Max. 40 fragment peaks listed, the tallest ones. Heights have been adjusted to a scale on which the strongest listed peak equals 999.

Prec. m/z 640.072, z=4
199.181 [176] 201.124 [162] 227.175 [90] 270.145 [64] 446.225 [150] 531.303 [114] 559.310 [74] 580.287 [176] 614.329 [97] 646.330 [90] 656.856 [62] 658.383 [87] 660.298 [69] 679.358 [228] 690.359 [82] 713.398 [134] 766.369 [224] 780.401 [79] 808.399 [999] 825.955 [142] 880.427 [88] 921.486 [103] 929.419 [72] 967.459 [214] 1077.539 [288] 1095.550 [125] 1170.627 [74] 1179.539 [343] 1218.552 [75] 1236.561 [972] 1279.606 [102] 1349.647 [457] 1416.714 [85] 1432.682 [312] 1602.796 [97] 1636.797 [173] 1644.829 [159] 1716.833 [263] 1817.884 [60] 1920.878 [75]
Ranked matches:
  RYPYVEISSILGPDSAYDNNRK | very strong, 99%
Chemical formula: C113H173N31O37
Monoisotopic mass: 2556.2609 Da
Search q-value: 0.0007
From protein: UDP-glucose ceramide glucosyltransferase-like 1 (uggt1, A0A8M9QEQ5)
Position in protein: 590-611
Organism: Danio rerio
Residues whose order the peaks leave open: R1-Y4, P13-D14, A16-Y17, N19-K22
Identified fragments:
531.30,y4+
646.33,y5+
880.43,y7+
967.46,y8+
1179.54,y10+
1236.56,y11+
1349.65,y12+
1636.80,y15+
580.29,b4+
679.36,b5+
808.40,b6+
921.49,b7+
1095.55,b9+
1218.55,y11-H2O+
1077.54,b9-H2O+
780.40,a6+
199.18,internal-IL-CO
201.12,internal-IS
227.18,internal-IL

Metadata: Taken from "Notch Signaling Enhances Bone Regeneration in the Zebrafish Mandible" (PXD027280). The biological source of the sample is Danio rerio. Sample details: material: regenerating mandible tissue. The peptides result from digestion with trypsin. Instrument used: Q Exactive HF. The software merged each recognised isotope cluster into one peak at charge 1.